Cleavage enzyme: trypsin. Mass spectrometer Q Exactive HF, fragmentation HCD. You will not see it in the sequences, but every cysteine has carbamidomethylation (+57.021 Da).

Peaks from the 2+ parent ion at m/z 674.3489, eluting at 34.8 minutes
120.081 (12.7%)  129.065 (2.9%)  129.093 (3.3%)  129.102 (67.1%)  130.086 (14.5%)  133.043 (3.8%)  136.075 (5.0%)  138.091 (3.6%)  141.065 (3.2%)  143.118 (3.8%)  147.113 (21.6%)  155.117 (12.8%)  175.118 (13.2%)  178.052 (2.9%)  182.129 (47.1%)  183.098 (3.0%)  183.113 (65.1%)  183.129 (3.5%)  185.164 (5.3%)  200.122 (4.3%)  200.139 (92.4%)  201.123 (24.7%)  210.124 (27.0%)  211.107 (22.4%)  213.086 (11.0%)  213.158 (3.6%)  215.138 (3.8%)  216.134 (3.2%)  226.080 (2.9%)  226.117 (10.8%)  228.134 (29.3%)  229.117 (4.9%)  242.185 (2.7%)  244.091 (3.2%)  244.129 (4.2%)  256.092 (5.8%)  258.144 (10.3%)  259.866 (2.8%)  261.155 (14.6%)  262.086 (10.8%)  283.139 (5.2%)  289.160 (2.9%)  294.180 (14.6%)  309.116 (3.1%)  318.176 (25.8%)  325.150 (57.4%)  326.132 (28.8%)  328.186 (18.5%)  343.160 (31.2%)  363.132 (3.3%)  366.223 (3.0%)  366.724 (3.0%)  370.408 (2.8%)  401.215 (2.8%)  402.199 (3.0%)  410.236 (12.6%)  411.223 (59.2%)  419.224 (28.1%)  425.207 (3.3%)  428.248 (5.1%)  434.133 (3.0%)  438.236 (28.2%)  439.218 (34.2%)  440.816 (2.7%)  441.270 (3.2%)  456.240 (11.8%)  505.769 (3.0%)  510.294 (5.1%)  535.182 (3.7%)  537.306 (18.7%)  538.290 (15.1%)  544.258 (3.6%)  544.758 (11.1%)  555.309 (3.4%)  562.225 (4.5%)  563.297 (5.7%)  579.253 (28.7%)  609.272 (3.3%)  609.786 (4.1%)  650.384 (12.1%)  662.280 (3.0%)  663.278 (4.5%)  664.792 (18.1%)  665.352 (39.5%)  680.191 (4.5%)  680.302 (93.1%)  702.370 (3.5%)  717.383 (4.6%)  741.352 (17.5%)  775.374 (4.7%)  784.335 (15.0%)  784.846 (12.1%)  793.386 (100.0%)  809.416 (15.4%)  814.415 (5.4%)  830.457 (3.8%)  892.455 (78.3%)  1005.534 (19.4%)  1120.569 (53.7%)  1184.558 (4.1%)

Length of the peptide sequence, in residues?
12 amino acid residues.

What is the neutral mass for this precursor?
1346.683 Da, calculated as (m/z − 1.00728) × 2.

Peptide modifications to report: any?
Modifications to report: none.

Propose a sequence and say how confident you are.
- QVDIVITCTGNK - 99%

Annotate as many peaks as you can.
147.113 → y1
261.155 → y2
318.176 → y3
419.224 → y4
579.253 → y5
680.302 → y6
793.386 → y7
892.455 → y8
1005.534 → y9
1120.569 → y10
228.134 → b2
343.160 → b3
456.240 → b4
555.309 → b5
129.102 → y1-H2O
130.086 → y1-NH3
244.129 → y2-NH3
401.215 → y4-H2O
402.199 → y4-NH3
562.225 → y5-NH3
663.278 → y6-NH3
775.374 → y7-H2O
210.124 → b2-H2O
211.107 → b2-NH3
325.150 → b3-H2O
326.132 → b3-NH3
438.236 → b4-H2O
439.218 → b4-NH3
537.306 → b5-H2O
538.290 → b5-NH3
650.384 → b6-H2O
1184.558 → b11-NH3
200.139 → a2
428.248 → a4
185.164 → int IV-CO
201.123 → int DI-CO
213.158 → int IV
215.138 → int IT
229.117 → int DI
262.086 → int TC
328.186 → int VDI
363.132 → int TCT
441.270 → int DIVI
133.043 → immonium C(cam)

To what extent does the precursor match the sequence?
The theoretical m/z is 674.3505, which gives an error of -2.3 ppm.

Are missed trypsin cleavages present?
No missed sites.